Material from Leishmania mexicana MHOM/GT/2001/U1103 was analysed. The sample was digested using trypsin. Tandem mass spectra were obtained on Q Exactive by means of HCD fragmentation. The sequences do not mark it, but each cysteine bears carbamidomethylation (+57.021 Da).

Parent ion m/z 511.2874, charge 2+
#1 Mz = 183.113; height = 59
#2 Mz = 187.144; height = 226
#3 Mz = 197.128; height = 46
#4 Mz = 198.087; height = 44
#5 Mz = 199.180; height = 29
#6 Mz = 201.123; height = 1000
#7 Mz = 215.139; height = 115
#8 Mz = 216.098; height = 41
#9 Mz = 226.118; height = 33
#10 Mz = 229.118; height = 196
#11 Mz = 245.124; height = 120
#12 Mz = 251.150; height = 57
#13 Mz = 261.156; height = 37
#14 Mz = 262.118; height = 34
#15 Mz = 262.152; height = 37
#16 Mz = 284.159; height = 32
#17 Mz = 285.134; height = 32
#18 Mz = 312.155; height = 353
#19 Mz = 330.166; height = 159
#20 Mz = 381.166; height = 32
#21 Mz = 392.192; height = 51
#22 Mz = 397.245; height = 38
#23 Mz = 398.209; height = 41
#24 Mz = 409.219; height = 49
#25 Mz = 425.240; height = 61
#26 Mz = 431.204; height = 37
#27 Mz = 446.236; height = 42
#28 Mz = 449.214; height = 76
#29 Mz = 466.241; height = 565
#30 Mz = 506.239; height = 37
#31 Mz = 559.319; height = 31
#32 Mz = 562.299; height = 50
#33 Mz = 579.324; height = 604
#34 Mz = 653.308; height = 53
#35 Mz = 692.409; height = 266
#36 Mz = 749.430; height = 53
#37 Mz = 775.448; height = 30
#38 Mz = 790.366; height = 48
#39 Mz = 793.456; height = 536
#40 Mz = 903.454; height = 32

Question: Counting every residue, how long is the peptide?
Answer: Length: 9 residues.

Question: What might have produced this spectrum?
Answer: DITLIGFSR - high

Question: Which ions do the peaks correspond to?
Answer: 262.152: y2, 409.219: y3, 466.241: y4, 579.324: y5, 692.409: y6, 793.456: y7, 229.118: b2, 330.166: b3, 245.124: y2-NH3, 392.192: y3-NH3, 449.214: y4-NH3, 562.299: y5-NH3, 775.448: y7-H2O, 312.155: b3-H2O, 425.240: b4-H2O, 201.123: a2, 187.144: IT-CO internal, 197.128: IT-H2O internal, 215.139: IT internal

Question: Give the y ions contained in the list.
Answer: y2, y3, y4, y5, y6 and y7.

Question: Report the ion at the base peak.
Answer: The peak at m/z 201.123 comes from a2, that is, the first 2 residues (DI), charge 1+, minus CO.